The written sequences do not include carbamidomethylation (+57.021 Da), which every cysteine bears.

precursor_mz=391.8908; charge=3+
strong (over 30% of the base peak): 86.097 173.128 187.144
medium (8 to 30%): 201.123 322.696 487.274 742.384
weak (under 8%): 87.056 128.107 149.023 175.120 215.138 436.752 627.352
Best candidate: SITIDAIRER
Match confidence: probable
Modifications: none
Calculated monoisotopic mass: 1172.6513 Da
Error: -0.7 ppm
Bond coverage: 4 of 9
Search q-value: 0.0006
Source protein: Catalase (NMQ05_17620, A0ACD4B5A3)
Residues: 454-463
Measured neutral mass: 1172.651 Da
Stretches of unproven order: S1-I2, I4-D5, A6-E9
What each peak is: Imm-L/I at 86.097, a2+ at 173.128, y1+ at 175.120, internal IT-CO at 187.144, b2+ at 201.123, internal IT at 215.138, y5++ at 322.696, y7++ at 436.752, y8++ at 487.274, y5-NH3+ at 627.352, y6-NH3+ at 742.384

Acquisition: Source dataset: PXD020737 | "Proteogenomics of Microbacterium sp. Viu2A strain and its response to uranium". Sampled organism(s): Microbacterium sp. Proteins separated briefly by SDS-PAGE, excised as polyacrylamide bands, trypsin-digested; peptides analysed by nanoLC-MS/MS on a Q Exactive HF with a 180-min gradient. For digestion, trypsin was used. Instrument of acquisition: Q Exactive HF.